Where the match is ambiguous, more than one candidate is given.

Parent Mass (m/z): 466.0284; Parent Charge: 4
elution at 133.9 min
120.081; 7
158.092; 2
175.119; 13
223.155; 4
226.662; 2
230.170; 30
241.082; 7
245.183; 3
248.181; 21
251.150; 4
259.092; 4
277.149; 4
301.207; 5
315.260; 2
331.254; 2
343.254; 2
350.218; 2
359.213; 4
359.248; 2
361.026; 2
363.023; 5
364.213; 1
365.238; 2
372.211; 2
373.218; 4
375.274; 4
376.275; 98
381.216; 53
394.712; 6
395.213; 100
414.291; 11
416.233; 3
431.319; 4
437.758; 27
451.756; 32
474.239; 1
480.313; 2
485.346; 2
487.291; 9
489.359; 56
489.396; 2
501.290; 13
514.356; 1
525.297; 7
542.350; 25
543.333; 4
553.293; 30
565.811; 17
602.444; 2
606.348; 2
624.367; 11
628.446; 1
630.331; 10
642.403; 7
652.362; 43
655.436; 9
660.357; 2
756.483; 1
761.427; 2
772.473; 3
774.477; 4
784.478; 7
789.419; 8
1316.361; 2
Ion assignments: 376.28 y1+; 489.36 y2+; 245.18 y2++; 602.44 y3+; 359.21 b1+; 416.23 b2+; 553.29 b3+; 277.15 b3++; 652.36 b4+; 789.42 b5+; 395.21 b5++; 451.76 b6++; 501.29 b7++; 565.81 b8++; 630.33 b9++; 359.25 y1-NH3+; 525.30 a3+; 624.37 a4+; 761.43 a5+; 223.16 internal HI-CO; 241.08 internal EE-H2O; 251.15 internal HI; 259.09 internal EE; 350.22 internal VHI; 230.17 cleaved tag
Assignment: [TMT6plex]-EGHVHIVEELLK[TMT6plex], firm
Molecular formula: C79[13C]8H143N19[15N]2O23
Precursor error: -1.6 ppm
Cleavages seen: 11 of 11
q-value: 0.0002
Order taken from the database: none

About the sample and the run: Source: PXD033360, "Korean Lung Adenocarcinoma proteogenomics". The sample was obtained from Homo sapiens. Conditions of this sample: material: lung tissue; clinical group: never-smoker lung adenocarcinoma without EGFR or ALK alteration; extract: tryptic peptides, high-pH reversed-phase fraction, global proteome; fraction: 10. Digested with trypsin. Mass spectrometer Q Exactive, fragmentation HCD.